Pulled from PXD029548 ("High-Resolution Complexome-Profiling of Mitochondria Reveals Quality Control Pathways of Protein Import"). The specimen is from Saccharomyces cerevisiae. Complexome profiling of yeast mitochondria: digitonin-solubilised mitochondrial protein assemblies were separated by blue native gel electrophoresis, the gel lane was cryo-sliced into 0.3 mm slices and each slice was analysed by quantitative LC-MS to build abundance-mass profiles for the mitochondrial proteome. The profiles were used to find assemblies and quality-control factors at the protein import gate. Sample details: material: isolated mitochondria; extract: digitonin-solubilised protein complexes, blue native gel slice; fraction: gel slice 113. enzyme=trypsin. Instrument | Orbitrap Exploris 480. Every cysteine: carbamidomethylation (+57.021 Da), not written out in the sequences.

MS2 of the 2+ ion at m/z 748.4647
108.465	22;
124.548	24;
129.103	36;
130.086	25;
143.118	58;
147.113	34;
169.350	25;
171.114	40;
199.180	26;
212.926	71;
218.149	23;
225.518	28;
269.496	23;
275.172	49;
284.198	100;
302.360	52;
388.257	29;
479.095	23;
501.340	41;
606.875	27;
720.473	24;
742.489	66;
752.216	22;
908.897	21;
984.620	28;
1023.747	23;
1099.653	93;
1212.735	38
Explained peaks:
- b3, 284.198
- y10, 1099.653
- y7, 742.489
- a2, 143.118
- y3, 275.172
- y5, 501.340
- b2, 171.114
- y11, 1212.735
- y1-H2O, 129.103
- y1, 147.113
- y4, 388.257
- y9, 984.620
- y11++, 606.875
- y1-NH3, 130.086
- y2, 218.149
ID: GLLIDNKLQLLGAK (0.99)
Modified residues: none
Chemical formula: C68H122N18O19
Calculated mass: 1494.9134 Da
Backbone bonds with an ion: 10 of 13
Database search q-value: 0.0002